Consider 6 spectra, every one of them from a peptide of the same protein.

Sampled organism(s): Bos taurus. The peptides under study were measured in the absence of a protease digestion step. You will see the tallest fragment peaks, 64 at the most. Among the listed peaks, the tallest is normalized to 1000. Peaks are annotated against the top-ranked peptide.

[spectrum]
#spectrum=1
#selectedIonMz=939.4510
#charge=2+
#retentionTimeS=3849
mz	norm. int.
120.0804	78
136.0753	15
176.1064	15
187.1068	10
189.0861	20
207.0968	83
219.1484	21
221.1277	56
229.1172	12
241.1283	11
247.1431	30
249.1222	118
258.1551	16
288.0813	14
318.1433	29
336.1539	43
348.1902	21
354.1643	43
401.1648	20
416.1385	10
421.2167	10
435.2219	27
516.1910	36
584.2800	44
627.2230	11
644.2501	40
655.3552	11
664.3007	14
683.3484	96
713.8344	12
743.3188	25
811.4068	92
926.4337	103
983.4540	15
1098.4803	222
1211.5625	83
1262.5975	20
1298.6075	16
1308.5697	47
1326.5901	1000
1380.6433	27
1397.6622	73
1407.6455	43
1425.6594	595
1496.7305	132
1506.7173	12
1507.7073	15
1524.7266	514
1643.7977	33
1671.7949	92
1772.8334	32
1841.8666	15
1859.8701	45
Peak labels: {"120.0804": "F immonium", "136.0753": "Y immonium", "189.0861": "y2-H2O", "207.0968": "y2", "219.1484": "internal VF-CO", "221.1277": "internal FT-CO", "229.1172": "internal DL", "241.1283": "b2-NH3", "247.1431": "internal VF", "249.1222": "internal FT", "258.1551": "b2", "288.0813": "internal DGD", "336.1539": "y3-H2O", "348.1902": "internal VFT", "354.1643": "y3", "401.1648": "internal DGDL", "416.1385": "internal QDGD", "421.2167": "b3", "435.2219": "y4-H2O", "584.2800": "b4", "655.3552": "a5", "683.3484": "b5", "811.4068": "b6", "926.4337": "b7", "983.4540": "b8", "1098.4803": "b9", "1211.5625": "b10", "1308.5697": "b11-H2O", "1326.5901": "b11", "1397.6622": "a12", "1407.6455": "b12-H2O", "1425.6594": "b12", "1496.7305": "a13", "1506.7173": "b13-H2O", "1507.7073": "b13-NH3", "1524.7266": "b13", "1643.7977": "a14", "1671.7949": "b14", "1772.8334": "b15"}
Peptide call: TRYYVQDGDLDVVFTS
Match confidence: very high

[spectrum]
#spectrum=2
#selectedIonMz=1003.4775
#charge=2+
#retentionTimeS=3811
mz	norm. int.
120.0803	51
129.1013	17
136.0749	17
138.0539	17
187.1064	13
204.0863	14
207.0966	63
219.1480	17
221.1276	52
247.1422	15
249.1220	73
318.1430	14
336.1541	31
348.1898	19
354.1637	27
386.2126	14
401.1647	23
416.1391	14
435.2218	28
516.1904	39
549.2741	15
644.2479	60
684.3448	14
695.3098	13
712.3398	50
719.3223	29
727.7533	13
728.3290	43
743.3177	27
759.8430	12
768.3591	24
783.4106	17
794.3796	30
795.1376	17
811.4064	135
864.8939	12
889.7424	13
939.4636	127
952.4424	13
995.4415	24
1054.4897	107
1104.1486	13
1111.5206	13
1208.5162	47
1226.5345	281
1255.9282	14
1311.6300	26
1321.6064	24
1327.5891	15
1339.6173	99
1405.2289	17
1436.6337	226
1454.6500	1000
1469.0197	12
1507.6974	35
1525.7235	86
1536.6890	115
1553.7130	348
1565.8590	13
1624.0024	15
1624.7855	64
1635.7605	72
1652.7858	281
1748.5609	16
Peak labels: {"120.0803": "F immonium", "136.0749": "Y immonium", "207.0966": "y2", "219.1480": "internal VF-CO", "221.1276": "internal FT-CO", "247.1422": "internal VF", "249.1220": "internal FT", "336.1541": "y3-H2O", "348.1898": "internal VFT", "354.1637": "y3", "386.2126": "b3", "401.1647": "internal DGDL", "416.1391": "internal QDGD", "435.2218": "y4-H2O", "549.2741": "b4", "684.3448": "a5", "695.3098": "b5-NH3", "712.3398": "b5", "768.3591": "b13-H2O++", "783.4106": "a6", "794.3796": "b6-NH3", "811.4064": "b6", "939.4636": "b7", "1054.4897": "b8", "1111.5206": "b9", "1208.5162": "b10-H2O", "1226.5345": "b10", "1311.6300": "a11", "1321.6064": "b11-H2O", "1339.6173": "b11", "1436.6337": "b12-H2O", "1454.6500": "b12", "1525.7235": "a13", "1536.6890": "b13-NH3", "1553.7130": "b13", "1624.7855": "a14", "1635.7605": "b14-NH3", "1652.7858": "b14"}
Peptide call: QTRYYVQDGDLDVVFTS
Match confidence: very high

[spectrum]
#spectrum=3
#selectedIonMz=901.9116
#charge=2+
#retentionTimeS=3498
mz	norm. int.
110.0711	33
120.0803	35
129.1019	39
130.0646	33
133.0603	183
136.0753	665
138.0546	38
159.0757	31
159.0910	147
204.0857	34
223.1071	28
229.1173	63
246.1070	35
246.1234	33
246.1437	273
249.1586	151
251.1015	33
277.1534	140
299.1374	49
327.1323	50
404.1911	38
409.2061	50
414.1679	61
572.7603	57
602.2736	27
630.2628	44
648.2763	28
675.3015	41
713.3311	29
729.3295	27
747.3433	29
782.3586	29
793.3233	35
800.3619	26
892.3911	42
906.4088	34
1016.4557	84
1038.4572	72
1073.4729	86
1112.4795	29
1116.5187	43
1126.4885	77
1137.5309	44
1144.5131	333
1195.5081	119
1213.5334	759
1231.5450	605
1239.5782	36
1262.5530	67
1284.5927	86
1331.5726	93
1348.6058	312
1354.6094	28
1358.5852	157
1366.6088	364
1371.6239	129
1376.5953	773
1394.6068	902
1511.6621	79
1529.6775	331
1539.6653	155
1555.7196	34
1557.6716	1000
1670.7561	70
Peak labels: {"110.0711": "H immonium", "120.0803": "F immonium", "133.0603": "y1", "136.0753": "Y immonium", "159.0757": "b2", "159.0910": "W immonium", "223.1071": "internal SY-CO", "229.1173": "y2-NH3", "246.1070": "b3", "246.1437": "y2", "249.1586": "internal YI-CO", "251.1015": "internal SY", "277.1534": "internal YI", "299.1374": "internal YY-CO", "327.1323": "internal YY", "409.2061": "y3", "572.7603": "b11++", "648.2763": "b6-H2O", "747.3433": "b7-H2O", "1016.4557": "b9", "1038.4572": "y9", "1073.4729": "b10", "1116.5187": "a11", "1137.5309": "y10", "1144.5131": "b11", "1213.5334": "b12-H2O", "1231.5450": "b12", "1284.5927": "y11", "1354.6094": "y12-NH3", "1366.6088": "a13", "1371.6239": "y12", "1376.5953": "b13-H2O", "1394.6068": "b13", "1529.6775": "a14", "1539.6653": "b14-H2O", "1557.6716": "b14", "1670.7561": "b15"}
Peptide call: TGSWSFVHNGASYYIN
Match confidence: very high

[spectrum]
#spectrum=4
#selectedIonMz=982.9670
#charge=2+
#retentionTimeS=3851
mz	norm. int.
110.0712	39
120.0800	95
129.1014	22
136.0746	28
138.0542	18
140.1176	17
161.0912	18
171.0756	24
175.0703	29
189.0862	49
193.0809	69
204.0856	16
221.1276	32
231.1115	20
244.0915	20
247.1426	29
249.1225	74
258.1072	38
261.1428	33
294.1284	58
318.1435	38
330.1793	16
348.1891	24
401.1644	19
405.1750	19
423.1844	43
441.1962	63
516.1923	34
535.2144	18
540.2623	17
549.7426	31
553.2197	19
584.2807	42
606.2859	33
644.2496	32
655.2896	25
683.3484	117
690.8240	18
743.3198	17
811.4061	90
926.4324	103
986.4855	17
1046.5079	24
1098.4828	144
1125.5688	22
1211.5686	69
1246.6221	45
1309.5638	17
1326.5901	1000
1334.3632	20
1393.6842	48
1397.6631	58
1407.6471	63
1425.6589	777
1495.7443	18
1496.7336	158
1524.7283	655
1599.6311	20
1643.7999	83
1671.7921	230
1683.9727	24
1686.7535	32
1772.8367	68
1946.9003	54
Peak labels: {"120.0800": "F immonium", "136.0746": "Y immonium", "161.0912": "internal TS-CO", "171.0756": "internal TS-H2O", "175.0703": "y2-H2O", "189.0862": "internal TS", "193.0809": "y2", "221.1276": "internal FT-CO", "231.1115": "internal FT-H2O", "244.0915": "internal QD", "247.1426": "internal VF", "249.1225": "internal FT", "294.1284": "y3", "330.1793": "internal VFT-H2O", "348.1891": "internal VFT", "401.1644": "internal DGDL", "423.1844": "y4-H2O", "441.1962": "y4", "540.2623": "y5", "549.7426": "b9++", "584.2807": "b4", "606.2859": "b10++", "655.2896": "b11-NH3++", "683.3484": "b5", "811.4061": "b6", "926.4324": "b7", "1098.4828": "b9", "1211.5686": "b10", "1309.5638": "b11-NH3", "1326.5901": "b11", "1397.6631": "a12", "1407.6471": "b12-H2O", "1425.6589": "b12", "1496.7336": "a13", "1524.7283": "b13", "1643.7999": "a14", "1671.7921": "b14", "1772.8367": "b15"}
Peptide call: TRYYVQDGDLDVVFTSS
Match confidence: very high

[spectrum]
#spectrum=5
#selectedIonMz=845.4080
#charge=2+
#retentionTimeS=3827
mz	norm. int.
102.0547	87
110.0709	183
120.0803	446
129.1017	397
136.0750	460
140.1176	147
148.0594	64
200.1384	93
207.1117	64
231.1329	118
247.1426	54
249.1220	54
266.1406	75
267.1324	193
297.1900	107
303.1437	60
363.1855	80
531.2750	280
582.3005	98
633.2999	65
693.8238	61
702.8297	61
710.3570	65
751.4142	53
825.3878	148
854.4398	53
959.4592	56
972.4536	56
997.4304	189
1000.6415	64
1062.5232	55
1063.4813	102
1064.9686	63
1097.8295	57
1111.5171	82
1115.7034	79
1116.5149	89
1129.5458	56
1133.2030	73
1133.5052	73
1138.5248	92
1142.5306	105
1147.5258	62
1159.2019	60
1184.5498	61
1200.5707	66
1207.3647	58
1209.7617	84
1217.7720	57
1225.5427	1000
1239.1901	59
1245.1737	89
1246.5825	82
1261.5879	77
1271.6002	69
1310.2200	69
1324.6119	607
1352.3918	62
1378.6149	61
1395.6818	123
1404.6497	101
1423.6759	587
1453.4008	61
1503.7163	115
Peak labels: {"102.0547": "y1-H2O", "120.0803": "F immonium", "136.0750": "Y immonium", "247.1426": "internal VF", "249.1220": "y2-H2O", "267.1324": "y2", "303.1437": "b2-NH3", "582.3005": "b4", "710.3570": "b5", "825.3878": "b6", "997.4304": "b8", "1225.5427": "b10", "1324.6119": "b11", "1395.6818": "a12", "1423.6759": "b12"}
Peptide call: RYYVQDGDLDVVFT
Match confidence: very high

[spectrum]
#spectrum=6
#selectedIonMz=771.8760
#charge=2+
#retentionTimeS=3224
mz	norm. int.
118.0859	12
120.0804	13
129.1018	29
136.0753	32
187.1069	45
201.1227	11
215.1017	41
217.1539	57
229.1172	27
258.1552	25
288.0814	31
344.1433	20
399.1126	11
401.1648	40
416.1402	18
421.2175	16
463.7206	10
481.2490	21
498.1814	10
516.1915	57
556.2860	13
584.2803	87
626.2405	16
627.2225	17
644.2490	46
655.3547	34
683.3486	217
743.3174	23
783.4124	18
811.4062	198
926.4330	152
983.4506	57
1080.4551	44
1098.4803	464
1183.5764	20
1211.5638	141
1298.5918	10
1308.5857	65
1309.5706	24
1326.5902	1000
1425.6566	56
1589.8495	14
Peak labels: {"118.0859": "y1", "136.0753": "Y immonium", "187.1069": "internal DV-CO", "201.1227": "internal DL-CO", "215.1017": "internal DV", "217.1539": "y2", "229.1172": "internal DL", "258.1552": "b2", "288.0814": "internal DGD", "344.1433": "internal DLD", "401.1648": "internal DGDL", "416.1402": "internal QDGD", "421.2175": "b3", "463.7206": "b7++", "556.2860": "a4", "584.2803": "b4", "655.3547": "a5", "683.3486": "b5", "783.4124": "a6", "811.4062": "b6", "926.4330": "b7", "983.4506": "b8", "1098.4803": "b9", "1183.5764": "a10", "1211.5638": "b10", "1298.5918": "a11", "1308.5857": "b11-H2O", "1309.5706": "b11-NH3", "1326.5902": "b11", "1425.6566": "b12"}
Peptide call: TRYYVQDGDLDVV
Match confidence: very high

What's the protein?
Cation-independent mannose-6-phosphate receptor (IGF2R, P08169).